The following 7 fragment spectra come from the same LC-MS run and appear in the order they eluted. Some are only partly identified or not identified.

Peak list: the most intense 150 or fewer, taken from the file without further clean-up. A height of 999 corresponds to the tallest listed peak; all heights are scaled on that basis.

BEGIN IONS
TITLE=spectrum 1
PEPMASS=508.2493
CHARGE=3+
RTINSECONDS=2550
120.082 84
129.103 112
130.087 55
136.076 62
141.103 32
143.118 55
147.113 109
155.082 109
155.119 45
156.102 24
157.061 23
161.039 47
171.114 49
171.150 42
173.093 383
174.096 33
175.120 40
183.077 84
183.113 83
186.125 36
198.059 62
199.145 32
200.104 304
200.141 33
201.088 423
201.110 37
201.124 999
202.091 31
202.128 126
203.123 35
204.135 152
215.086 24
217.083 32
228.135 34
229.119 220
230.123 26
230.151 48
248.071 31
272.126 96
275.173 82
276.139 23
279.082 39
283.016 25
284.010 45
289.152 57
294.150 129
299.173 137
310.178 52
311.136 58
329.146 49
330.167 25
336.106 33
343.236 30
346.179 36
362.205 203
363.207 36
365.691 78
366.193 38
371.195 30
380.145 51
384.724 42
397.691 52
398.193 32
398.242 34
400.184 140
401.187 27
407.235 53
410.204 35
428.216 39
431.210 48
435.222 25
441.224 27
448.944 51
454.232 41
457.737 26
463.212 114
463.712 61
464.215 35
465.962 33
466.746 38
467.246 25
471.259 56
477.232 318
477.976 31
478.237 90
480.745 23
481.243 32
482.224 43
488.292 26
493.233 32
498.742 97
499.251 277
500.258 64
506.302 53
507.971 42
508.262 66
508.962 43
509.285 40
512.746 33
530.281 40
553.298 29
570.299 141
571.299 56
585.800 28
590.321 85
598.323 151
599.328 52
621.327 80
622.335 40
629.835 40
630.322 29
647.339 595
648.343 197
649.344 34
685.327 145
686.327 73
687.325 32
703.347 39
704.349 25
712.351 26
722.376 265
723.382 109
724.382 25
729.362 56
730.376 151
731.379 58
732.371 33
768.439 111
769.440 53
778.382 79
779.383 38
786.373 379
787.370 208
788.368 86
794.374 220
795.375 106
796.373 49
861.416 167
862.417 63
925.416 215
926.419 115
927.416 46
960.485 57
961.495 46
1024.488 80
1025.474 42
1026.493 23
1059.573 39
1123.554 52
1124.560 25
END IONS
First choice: AEAQVVMM[Oxidation]GLDSAGK [99%]
Protein's organism: Homo sapiens
Assignments:
129.103 y_1-H2O
130.087 y_1-NH3
143.118 GL-CO internal
147.113 y_1
171.114 GL internal
171.150 VV-CO internal
173.093 a_2
174.096 a_2 isotope
183.077 b_2-H2O
186.125 y_2-H2O
199.145 VV internal
200.104 AQ internal
200.141 QV-CO internal
201.088 b_2
201.110 AQ internal isotope
201.124 LD-CO internal
202.091 b_2 isotope
202.128 LD-CO internal isotope
204.135 y_2
228.135 QV internal
229.119 LD internal
230.123 LD internal isotope
272.126 b_3
275.173 y_3
279.082 MM[Oxidation] internal
299.173 AQV internal
311.136 EAQ-H2O internal
329.146 EAQ internal
336.106 MM[Oxidation]G internal
362.205 y_4
363.207 y_4 isotope
365.691 y_8-CH4SO^2
366.193 y_8-CH4SO^2 isotope
397.691 y_8^2
398.193 y_8^2 isotope
398.242 AQVV internal
400.184 b_4
401.187 b_4 isotope
428.216 EAQV internal
431.210 y_9-CH4SO^2
463.212 y_9^2
463.712 y_9^2 isotope
464.215 y_9^2 2nd isotope
471.259 a_5
477.232 y_5
478.237 y_5 isotope
480.745 y_10-CH4SO^2
481.243 b_5-H2O
482.224 b_5-NH3
499.251 b_5
500.258 b_5 isotope
512.746 y_10^2
590.321 y_6
598.323 b_6
599.328 b_6 isotope
647.339 y_7
648.343 y_7 isotope
649.344 y_7 2nd isotope
729.362 b_7
730.376 y_8-CH4SO
731.379 y_8-CH4SO isotope
794.374 y_8
795.375 y_8 isotope
796.373 y_8 2nd isotope
861.416 y_9-CH4SO
862.417 y_9-CH4SO isotope
925.416 y_9
926.419 y_9 isotope
927.416 y_9 2nd isotope
960.485 y_10-CH4SO
961.495 y_10-CH4SO isotope
1024.488 y_10
1123.554 y_11
1124.560 y_11 isotope

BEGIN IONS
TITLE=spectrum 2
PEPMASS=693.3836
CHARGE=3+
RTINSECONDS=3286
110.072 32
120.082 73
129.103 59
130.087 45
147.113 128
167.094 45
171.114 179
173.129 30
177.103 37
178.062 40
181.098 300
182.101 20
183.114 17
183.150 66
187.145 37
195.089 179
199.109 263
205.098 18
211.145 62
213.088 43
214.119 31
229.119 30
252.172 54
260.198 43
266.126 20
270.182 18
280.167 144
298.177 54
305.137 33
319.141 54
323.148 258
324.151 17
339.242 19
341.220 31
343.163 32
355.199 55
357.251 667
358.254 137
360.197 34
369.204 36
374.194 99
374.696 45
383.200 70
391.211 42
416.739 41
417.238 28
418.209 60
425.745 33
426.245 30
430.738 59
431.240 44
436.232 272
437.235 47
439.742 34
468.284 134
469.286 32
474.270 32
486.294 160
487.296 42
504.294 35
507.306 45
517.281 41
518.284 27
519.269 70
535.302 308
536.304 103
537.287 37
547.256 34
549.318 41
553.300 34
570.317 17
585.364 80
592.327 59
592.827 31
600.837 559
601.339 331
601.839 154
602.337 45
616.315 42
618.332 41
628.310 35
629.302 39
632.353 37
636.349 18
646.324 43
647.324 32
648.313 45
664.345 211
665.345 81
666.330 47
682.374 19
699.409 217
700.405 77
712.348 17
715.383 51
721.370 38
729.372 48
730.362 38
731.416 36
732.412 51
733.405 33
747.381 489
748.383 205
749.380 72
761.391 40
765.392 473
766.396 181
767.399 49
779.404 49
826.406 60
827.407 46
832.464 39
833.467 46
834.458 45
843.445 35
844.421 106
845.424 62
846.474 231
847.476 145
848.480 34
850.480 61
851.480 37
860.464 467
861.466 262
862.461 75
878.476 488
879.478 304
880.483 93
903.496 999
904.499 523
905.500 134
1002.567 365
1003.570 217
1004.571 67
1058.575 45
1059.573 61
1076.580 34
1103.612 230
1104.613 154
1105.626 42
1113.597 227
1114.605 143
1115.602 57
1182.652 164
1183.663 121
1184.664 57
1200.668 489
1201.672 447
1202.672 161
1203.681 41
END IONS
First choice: GHQLVETLPTVGFNVEPLK [99%]
Protein's organism: Homo sapiens
Assignments:
110.072 imm H
120.082 imm F
129.103 y_1-H2O
130.087 y_1-NH3
147.113 y_1
167.094 a_2
171.114 PT-CO internal
177.103 GF-CO internal
181.098 PT-H2O internal
182.101 PT-H2O internal isotope
183.150 LP-CO internal
195.089 b_2
199.109 PT internal
205.098 GF internal
211.145 LP internal
214.119 NV internal
229.119 VE internal
260.198 y_2
266.126 HQ internal
280.167 PTV-H2O internal
298.177 PTV internal
305.137 b_3-H2O
319.141 GFN internal
323.148 b_3
324.151 b_3 isotope
339.242 y_3-H2O
341.220 QLV internal
343.163 NVE internal
355.199 PTVG internal
357.251 y_3
358.254 y_3 isotope
374.194 b_7-H2O^2
374.696 b_7-H2O^2 isotope
383.200 b_7^2
418.209 VGFN internal
430.738 b_8-H2O^2
431.240 b_8-H2O^2 isotope
436.232 b_4
437.235 b_4 isotope
439.742 b_8^2
468.284 y_4-H2O
469.286 y_4-H2O isotope
486.294 y_4
487.296 y_4 isotope
507.306 a_5
535.302 b_5
536.304 b_5 isotope
585.364 y_5
592.327 y_11-NH3^2
592.827 y_11-NH3^2 isotope
600.837 y_11^2
601.339 y_11^2 isotope
601.839 y_11^2 2nd isotope
602.337 y_11^2 3rd isotope
616.315 PTVGFN internal
636.349 a_6
664.345 b_6
665.345 b_6 isotope
682.374 y_6-NH3
699.409 y_6
765.392 b_7
766.396 b_7 isotope
767.399 b_7 2nd isotope
846.474 y_7
847.476 y_7 isotope
848.480 y_7 2nd isotope
850.480 a_8
851.480 a_8 isotope
860.464 b_8-H2O
861.466 b_8-H2O isotope
878.476 b_8
879.478 b_8 isotope
880.483 b_8 2nd isotope
903.496 y_8
904.499 y_8 isotope
905.500 y_8 2nd isotope
1002.567 y_9
1003.570 y_9 isotope
1004.571 y_9 2nd isotope
1058.575 b_10-H2O
1076.580 b_10
1103.612 y_10
1104.613 y_10 isotope
1105.626 y_10 2nd isotope
1182.652 y_11-H2O
1183.663 y_11-H2O isotope
1184.664 y_11-H2O 2nd isotope
1200.668 y_11
1201.672 y_11 isotope
1202.672 y_11 2nd isotope
1203.681 y_11 3rd isotope

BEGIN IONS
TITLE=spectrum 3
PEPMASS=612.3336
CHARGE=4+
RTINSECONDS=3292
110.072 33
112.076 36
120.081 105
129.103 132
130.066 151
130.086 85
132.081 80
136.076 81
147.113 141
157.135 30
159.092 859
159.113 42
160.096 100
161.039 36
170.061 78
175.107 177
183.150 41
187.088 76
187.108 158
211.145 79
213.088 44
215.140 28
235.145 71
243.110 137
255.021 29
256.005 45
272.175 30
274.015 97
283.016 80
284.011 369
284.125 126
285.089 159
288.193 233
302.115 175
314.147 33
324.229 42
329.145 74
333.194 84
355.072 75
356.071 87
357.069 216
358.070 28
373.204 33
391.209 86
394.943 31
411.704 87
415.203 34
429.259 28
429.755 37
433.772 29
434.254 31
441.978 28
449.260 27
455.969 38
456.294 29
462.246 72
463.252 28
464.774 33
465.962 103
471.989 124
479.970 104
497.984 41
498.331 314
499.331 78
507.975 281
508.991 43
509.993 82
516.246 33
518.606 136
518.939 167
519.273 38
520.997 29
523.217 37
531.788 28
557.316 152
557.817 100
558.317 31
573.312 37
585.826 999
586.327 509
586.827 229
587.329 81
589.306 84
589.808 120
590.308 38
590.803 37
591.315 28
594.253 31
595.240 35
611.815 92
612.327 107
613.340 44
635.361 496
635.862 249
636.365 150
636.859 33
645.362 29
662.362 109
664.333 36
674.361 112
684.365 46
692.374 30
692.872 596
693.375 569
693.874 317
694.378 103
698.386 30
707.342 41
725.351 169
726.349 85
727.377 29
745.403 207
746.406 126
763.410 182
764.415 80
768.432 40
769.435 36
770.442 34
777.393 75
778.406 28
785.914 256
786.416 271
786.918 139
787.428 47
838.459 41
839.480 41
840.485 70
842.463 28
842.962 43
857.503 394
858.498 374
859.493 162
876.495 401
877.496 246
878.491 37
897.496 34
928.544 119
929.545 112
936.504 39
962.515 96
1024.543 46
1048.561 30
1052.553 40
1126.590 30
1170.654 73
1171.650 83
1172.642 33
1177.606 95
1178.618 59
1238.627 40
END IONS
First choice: APGHVSLTLWDVGGQAPLRASWK [99%]
Protein's organism: Homo sapiens
Assignments:
110.072 imm H
129.103 y_1-H2O
130.086 y_1-NH3
147.113 y_1
159.092 imm W
159.113 VS-CO internal
160.096 imm W isotope
183.150 PL-CO internal
187.108 VS internal
211.145 PL internal
215.140 LT internal
243.110 GGQ internal
302.115 WD internal
314.147 GGQA internal
329.145 DVGG internal
333.194 y_2
373.204 b_8-H2O^2
391.209 PGHV internal
415.203 LWD internal
429.259 y_7^2
434.254 a_5
462.246 b_5
463.252 b_5 isotope
464.774 y_8^2
516.246 TLWD internal
531.788 b_10^2
557.316 y_10^2
557.817 y_10^2 isotope
558.317 y_10^2 2nd isotope
585.826 y_11^2
586.327 y_11^2 isotope
586.827 y_11^2 2nd isotope
587.329 y_11^2 3rd isotope
589.306 b_11^2
589.808 b_11^2 isotope
590.308 b_11^2 2nd isotope
635.361 y_12^2
635.862 y_12^2 isotope
636.365 y_12^2 2nd isotope
662.362 b_7
684.365 y_13-NH3^2
692.872 y_13^2
693.375 y_13^2 isotope
693.874 y_13^2 2nd isotope
694.378 y_13^2 3rd isotope
745.403 b_8-H2O
746.406 b_8-H2O isotope
763.410 b_8
764.415 b_8 isotope
777.393 y_14-NH3^2
785.914 y_14^2
786.416 y_14^2 isotope
786.918 y_14^2 2nd isotope
842.463 y_15^2
842.962 y_15^2 isotope
857.503 y_7
876.495 b_9
877.496 b_9 isotope
928.544 y_8
929.545 y_8 isotope
1048.561 b_21-H2O^2
1170.654 y_11
1171.650 y_11 isotope
1177.606 b_11
1178.618 b_11 isotope

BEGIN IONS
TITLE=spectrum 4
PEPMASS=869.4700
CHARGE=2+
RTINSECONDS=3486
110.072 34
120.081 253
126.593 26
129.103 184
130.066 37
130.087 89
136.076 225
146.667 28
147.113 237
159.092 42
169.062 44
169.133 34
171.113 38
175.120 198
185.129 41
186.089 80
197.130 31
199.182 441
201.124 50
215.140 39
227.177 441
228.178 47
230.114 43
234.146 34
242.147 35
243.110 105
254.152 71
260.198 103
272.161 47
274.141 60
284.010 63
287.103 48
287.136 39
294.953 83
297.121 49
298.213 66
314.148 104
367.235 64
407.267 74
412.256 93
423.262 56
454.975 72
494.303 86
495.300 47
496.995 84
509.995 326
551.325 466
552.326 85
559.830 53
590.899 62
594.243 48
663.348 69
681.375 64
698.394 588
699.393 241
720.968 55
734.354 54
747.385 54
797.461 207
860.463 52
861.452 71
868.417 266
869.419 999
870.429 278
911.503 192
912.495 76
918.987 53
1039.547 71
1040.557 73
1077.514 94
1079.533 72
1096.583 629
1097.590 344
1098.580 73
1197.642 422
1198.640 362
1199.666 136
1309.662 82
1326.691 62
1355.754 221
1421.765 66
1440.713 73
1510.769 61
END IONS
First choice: LLANQTGQNVFGSFLK with an M+1 precursor [45%]; else LLANQ[Deamidated]TGQNVFGSFLK [40%]
A deamidated peptide is hard to tell from a heavier isotope of the unmodified one.
Protein's organism: Homo sapiens
Assignments, assuming the first:
120.081 imm F
129.103 y_1-H2O
130.087 y_1-NH3
147.113 y_1
185.129 LA internal
186.089 AN internal
199.182 a_2
227.177 b_2
228.178 b_2 isotope
230.114 QT internal
243.110 NQ internal
260.198 y_2
287.136 QTG internal
298.213 b_3
314.148 ANQ internal
407.267 y_3
412.256 b_4
494.303 y_4
551.325 y_5
552.326 y_5 isotope
663.348 y_12^2
681.375 y_6-NH3
698.394 b_7
699.393 b_7 isotope
747.385 y_14-NH3^2
797.461 y_7
860.463 p-NH3^2
911.503 y_8
1039.547 b_10
1040.557 b_10 isotope
1096.583 y_10
1097.590 y_10 isotope
1197.642 y_11
1198.640 y_11 isotope
1510.769 y_14

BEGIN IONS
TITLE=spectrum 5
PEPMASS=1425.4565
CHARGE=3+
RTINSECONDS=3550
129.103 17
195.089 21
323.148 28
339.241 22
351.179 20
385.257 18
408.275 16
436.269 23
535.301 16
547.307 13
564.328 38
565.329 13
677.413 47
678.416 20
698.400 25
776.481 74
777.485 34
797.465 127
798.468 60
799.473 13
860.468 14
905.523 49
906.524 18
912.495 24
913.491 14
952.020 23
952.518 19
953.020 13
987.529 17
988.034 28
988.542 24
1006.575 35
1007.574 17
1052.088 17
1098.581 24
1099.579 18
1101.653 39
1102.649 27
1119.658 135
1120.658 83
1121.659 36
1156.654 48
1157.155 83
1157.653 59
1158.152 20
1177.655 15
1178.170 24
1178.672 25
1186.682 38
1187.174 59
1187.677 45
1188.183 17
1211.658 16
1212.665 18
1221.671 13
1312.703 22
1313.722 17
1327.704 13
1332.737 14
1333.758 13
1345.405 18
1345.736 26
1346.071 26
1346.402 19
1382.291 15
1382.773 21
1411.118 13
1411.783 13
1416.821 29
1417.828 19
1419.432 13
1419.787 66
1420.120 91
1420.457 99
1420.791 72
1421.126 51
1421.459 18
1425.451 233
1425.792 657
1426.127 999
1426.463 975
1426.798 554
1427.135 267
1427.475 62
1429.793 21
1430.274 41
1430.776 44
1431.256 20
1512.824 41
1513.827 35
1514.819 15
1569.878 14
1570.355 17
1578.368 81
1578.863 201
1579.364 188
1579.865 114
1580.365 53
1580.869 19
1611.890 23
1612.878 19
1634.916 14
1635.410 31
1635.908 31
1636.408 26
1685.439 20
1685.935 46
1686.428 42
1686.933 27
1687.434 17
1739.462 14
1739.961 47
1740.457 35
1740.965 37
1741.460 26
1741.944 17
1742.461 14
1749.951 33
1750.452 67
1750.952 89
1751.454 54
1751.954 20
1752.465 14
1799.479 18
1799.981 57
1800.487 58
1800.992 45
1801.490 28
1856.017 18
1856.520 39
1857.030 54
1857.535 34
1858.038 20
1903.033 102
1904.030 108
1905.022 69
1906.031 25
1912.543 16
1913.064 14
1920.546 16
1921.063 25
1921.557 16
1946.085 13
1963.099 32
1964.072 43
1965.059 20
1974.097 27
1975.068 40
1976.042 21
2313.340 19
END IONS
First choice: LKGHQLVETLPTVGFNVEPLKAPGHVSLTLWDVGGQAPLR [99%]
Protein's organism: Homo sapiens
Assignments:
195.089 GH internal
323.148 GHQ internal
339.241 PLK internal
385.257 y_3
408.275 a_4
436.269 b_4
547.307 b_5-NH3
564.328 b_5
565.329 b_5 isotope
677.413 b_6
678.416 b_6 isotope
698.400 y_7
776.481 b_7
777.485 b_7 isotope
797.465 y_8
798.468 y_8 isotope
799.473 y_8 2nd isotope
905.523 b_8
906.524 b_8 isotope
912.495 y_9
913.491 y_9 isotope
952.020 y_18^2
952.518 y_18^2 isotope
953.020 y_18^2 2nd isotope
987.529 y_19^2
988.034 y_19^2 isotope
988.542 y_19^2 2nd isotope
1006.575 b_9
1007.574 b_9 isotope
1098.581 y_10
1099.579 y_10 isotope
1101.653 b_10-H2O
1102.649 b_10-H2O isotope
1119.658 b_10
1120.658 b_10 isotope
1121.659 b_10 2nd isotope
1156.654 y_22^2
1157.155 y_22^2 isotope
1157.653 y_22^2 2nd isotope
1158.152 y_22^2 3rd isotope
1177.655 b_22-H2O^2
1178.170 b_22-NH3^2
1178.672 b_22-NH3^2 isotope
1186.682 b_22^2
1187.174 b_22^2 isotope
1187.677 b_22^2 2nd isotope
1188.183 b_22^2 3rd isotope
1211.658 y_11
1212.665 y_23-NH3^2
1312.703 y_12
1416.821 b_13
1417.828 b_13 isotope
1419.432 p-H2O^3
1419.787 p-NH3^3
1420.120 p-NH3^3 isotope
1420.457 p-NH3^3 2nd isotope
1420.791 p-NH3^3 3rd isotope
1425.451 p^3
1425.792 p^3 isotope
1426.127 p^3 2nd isotope
1426.463 p^3 3rd isotope
1429.793 y_27^2
1512.824 y_14
1513.827 y_14 isotope
1514.819 y_14 2nd isotope
1578.368 y_30^2
1578.863 y_30^2 isotope
1579.364 y_30^2 2nd isotope
1579.865 y_30^2 3rd isotope
1611.890 y_15
1634.916 y_31^2
1635.410 y_31^2 isotope
1635.908 y_31^2 2nd isotope
1636.408 y_31^2 3rd isotope
1685.439 y_32^2
1685.935 y_32^2 isotope
1686.428 y_32^2 2nd isotope
1686.933 y_32^2 3rd isotope
1739.462 b_32^2
1739.961 b_32^2 isotope
1740.457 b_32^2 2nd isotope
1740.965 b_32^2 3rd isotope
1749.951 y_33^2
1750.452 y_33^2 isotope
1750.952 y_33^2 2nd isotope
1751.454 y_33^2 3rd isotope
1799.479 y_34^2
1799.981 y_34^2 isotope
1800.487 y_34^2 2nd isotope
1800.992 y_34^2 3rd isotope
1856.017 y_35^2
1856.520 y_35^2 isotope
1857.030 y_35^2 2nd isotope
1857.535 y_35^2 3rd isotope
1903.033 y_18
1904.030 y_18 isotope
1905.022 y_18 2nd isotope
1906.031 y_18 3rd isotope
1963.099 b_18
1974.097 y_19

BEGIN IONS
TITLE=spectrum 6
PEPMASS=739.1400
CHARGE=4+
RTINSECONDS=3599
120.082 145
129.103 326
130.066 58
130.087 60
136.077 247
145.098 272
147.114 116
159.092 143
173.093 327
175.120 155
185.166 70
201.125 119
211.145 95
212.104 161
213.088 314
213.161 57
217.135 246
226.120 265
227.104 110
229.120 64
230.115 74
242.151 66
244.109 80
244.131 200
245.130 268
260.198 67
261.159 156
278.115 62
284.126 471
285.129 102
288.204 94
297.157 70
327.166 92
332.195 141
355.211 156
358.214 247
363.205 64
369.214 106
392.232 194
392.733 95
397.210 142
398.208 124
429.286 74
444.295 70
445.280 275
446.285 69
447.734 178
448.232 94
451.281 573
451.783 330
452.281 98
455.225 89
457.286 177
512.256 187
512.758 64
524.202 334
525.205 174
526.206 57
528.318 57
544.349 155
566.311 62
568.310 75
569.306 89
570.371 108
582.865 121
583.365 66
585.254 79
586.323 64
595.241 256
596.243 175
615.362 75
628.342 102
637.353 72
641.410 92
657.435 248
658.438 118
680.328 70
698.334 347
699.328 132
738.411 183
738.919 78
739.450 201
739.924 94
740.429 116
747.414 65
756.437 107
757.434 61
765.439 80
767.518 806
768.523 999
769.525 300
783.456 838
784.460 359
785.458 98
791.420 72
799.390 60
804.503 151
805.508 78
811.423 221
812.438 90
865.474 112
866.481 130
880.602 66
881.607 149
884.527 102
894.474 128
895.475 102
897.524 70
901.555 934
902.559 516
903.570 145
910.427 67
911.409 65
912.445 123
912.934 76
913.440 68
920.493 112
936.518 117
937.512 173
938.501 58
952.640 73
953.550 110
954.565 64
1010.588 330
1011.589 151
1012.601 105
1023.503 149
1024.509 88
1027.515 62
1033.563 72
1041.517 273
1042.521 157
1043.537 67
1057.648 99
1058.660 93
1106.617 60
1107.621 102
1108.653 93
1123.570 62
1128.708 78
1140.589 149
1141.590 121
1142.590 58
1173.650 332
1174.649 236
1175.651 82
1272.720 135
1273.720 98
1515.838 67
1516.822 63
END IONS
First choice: LPESAAELTEVLNDPN[Deamidated]MAGVPFLVLANK [45%]; else LPESAAELTEVLN[Deamidated]DPNMAGVPFLVLANK [45%]; else LPESAAELTEVLNDPNMAGVPFLVLANK with an M+1 precursor [5%]
Protein's organism: Homo sapiens
Assignments, assuming the first:
120.082 imm F
129.103 y_1-H2O
130.087 y_1-NH3
147.114 y_1
211.145 b_2
212.104 SAA-H2O internal
230.115 SAA internal
244.131 y_2-NH3
261.159 y_2
332.195 y_3
358.214 PFL internal
445.280 y_4
446.285 y_4 isotope
451.281 y_8^2
451.783 y_8^2 isotope
452.281 y_8^2 2nd isotope
457.286 VPFL internal
544.349 y_5
570.371 PFLVL internal
585.254 PESAAE internal
641.410 PFLVLA internal
657.435 y_6
658.438 y_6 isotope
680.328 b_7-H2O
698.334 b_7
804.503 y_7
805.508 y_7 isotope
811.423 b_8
884.527 y_8-NH3
901.555 y_8
902.559 y_8 isotope
903.570 y_8 2nd isotope
1023.503 b_10-H2O
1024.509 b_10-H2O isotope
1041.517 b_10
1042.521 b_10 isotope
1057.648 y_10
1058.660 y_10 isotope
1140.589 b_11
1141.590 b_11 isotope
1142.590 b_11 2nd isotope

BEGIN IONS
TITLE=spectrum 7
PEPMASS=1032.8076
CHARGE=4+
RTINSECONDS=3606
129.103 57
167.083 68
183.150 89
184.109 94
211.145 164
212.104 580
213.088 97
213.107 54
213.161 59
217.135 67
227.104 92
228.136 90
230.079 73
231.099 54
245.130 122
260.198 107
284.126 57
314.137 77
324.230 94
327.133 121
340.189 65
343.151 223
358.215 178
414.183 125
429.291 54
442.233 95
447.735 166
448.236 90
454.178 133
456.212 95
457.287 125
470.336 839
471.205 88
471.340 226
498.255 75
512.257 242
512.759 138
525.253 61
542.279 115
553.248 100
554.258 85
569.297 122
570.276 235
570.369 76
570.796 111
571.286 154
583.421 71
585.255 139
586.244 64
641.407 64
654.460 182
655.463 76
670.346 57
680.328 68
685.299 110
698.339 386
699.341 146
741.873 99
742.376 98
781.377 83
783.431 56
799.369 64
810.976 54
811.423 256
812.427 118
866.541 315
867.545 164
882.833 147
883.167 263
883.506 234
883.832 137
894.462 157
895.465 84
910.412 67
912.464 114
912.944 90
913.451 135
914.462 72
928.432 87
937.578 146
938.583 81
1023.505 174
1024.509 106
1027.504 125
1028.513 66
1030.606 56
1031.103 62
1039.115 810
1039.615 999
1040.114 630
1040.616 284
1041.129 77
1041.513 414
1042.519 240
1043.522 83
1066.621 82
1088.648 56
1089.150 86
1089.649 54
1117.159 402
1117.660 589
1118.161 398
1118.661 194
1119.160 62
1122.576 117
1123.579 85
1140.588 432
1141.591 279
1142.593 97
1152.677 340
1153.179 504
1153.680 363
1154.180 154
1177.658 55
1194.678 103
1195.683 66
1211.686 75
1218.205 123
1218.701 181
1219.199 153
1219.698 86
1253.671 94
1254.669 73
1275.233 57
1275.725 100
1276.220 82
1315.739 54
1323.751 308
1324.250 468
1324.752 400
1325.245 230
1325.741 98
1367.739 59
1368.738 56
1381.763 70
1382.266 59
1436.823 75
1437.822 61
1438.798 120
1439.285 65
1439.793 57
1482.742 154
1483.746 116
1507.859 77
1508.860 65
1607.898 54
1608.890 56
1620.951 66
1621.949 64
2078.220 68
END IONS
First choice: LPESAAELTEVLNDPNMAGVPFLVLANKQEAPDALPLLK [98%]
Protein's organism: Homo sapiens
Assignments:
129.103 y_1-H2O
183.150 a_2
184.109 PN-CO internal
211.145 b_2
212.104 PN internal
213.088 DP internal
213.107 PN internal isotope
213.161 VL internal
217.135 PF-CO internal
227.104 PE internal
228.136 LN internal
230.079 ND internal
231.099 TE internal
245.130 PF internal
260.198 y_2
284.126 APD internal
314.137 PES internal
324.230 LPL internal
327.133 NDP internal
340.189 b_3
358.215 PFL internal
414.183 PNMA internal
442.233 VLND internal
456.212 PESAA internal
457.287 VPFL internal
470.336 y_4
471.205 PNMAG internal
471.340 y_4 isotope
498.255 b_5
569.297 b_6
570.276 PNMAGV internal
570.369 PFLVL internal
583.421 y_5
585.255 PESAAE internal
641.407 PFLVLA internal
654.460 y_6
655.463 y_6 isotope
670.346 a_7
680.328 b_7-H2O
698.339 b_7
699.341 b_7 isotope
783.431 a_8
810.976 y_15^2
811.423 b_8
812.427 b_8 isotope
866.541 y_8
867.545 y_8 isotope
882.833 y_25^3
883.167 y_25^3 isotope
883.506 y_25^3 2nd isotope
894.462 b_9-H2O
895.465 b_9-H2O isotope
937.578 y_9
938.583 y_9 isotope
1023.505 b_10-H2O
1024.509 b_10-H2O isotope
1030.606 y_19-NH3^2
1031.103 y_19-NH3^2 isotope
1039.115 y_19^2
1039.615 y_19^2 isotope
1040.114 y_19^2 2nd isotope
1040.616 y_19^2 3rd isotope
1041.513 b_10
1042.519 b_10 isotope
1043.522 b_10 2nd isotope
1066.621 y_10
1088.648 y_20^2
1089.150 y_20^2 isotope
1089.649 y_20^2 2nd isotope
1117.159 y_21^2
1117.660 y_21^2 isotope
1118.161 y_21^2 2nd isotope
1118.661 y_21^2 3rd isotope
1122.576 b_11-H2O
1123.579 b_11-H2O isotope
1140.588 b_11
1141.591 b_11 isotope
1142.593 b_11 2nd isotope
1152.677 y_22^2
1153.179 y_22^2 isotope
1153.680 y_22^2 2nd isotope
1154.180 y_22^2 3rd isotope
1177.658 y_11-NH3
1194.678 y_11
1195.683 y_11 isotope
1218.205 y_23^2
1218.701 y_23^2 isotope
1219.199 y_23^2 2nd isotope
1219.698 y_23^2 3rd isotope
1253.671 b_12
1254.669 b_12 isotope
1323.751 y_25^2
1324.250 y_25^2 isotope
1324.752 y_25^2 2nd isotope
1325.245 y_25^2 3rd isotope
1436.823 y_13
1437.822 y_13 isotope
1482.742 b_14
1483.746 b_14 isotope
1507.859 y_14
1508.860 y_14 isotope
1620.951 y_15
1621.949 y_15 isotope

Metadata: The sample analysed here came from Homo sapiens. Protein cleavage by trypsin. How were the ions fragmented? By HCD.